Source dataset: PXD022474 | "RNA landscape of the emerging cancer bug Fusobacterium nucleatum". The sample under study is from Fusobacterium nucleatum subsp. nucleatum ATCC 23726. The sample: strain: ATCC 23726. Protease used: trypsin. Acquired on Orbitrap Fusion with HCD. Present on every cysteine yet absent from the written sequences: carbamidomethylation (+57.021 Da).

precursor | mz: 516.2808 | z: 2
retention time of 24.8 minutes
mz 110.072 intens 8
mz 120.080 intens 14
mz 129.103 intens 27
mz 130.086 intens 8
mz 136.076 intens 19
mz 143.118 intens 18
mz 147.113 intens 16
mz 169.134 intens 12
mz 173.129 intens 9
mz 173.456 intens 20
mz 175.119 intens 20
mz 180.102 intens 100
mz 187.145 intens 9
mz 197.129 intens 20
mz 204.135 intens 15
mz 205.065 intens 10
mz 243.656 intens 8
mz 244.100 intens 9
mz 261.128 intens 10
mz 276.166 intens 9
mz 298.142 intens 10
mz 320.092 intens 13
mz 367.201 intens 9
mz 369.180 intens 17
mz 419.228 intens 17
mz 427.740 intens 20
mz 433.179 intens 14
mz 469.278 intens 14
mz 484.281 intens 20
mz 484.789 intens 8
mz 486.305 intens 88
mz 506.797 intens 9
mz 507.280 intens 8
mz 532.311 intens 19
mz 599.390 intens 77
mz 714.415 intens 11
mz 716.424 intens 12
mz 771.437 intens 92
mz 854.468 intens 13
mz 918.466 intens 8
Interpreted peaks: 175.119 y(1) +R; 276.166 y(2) +T; 486.305 y(4) +PI; 243.656 y(4)^2+; 599.390 y(5) +I; 714.415 y(6) +D; 771.437 y(7) +G; 918.466 y(8) +M[Oxidation]; 261.128 b(2) +LM[Oxidation]; 433.179 b(4) +GD; 469.278 y(4)-NH3; 197.129 b(2)-CH4SO; 369.180 b(4)-CH4SO; 484.281 precursor-CH4SO^2+; 507.280 precursor-H2O^2+; 205.065 int. M[Oxidation]G; 320.092 int. M[Oxidation]GD
Proposed sequence: LM[Oxidation]GDIPITR (0.99)
Modifications: oxidation on M2
Monoisotopic mass: 1030.5481 Da
Error: -1.0 ppm
Intensity explained: 52%
Backbone bonds with an ion: 7 of 8
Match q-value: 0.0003
Source protein: UDP-N-acetylmuramoyl-L-alanyl-D-glutamate--2,6-diaminopimelate ligase (murE, Q8R635)
Measured neutral mass: 1030.547 Da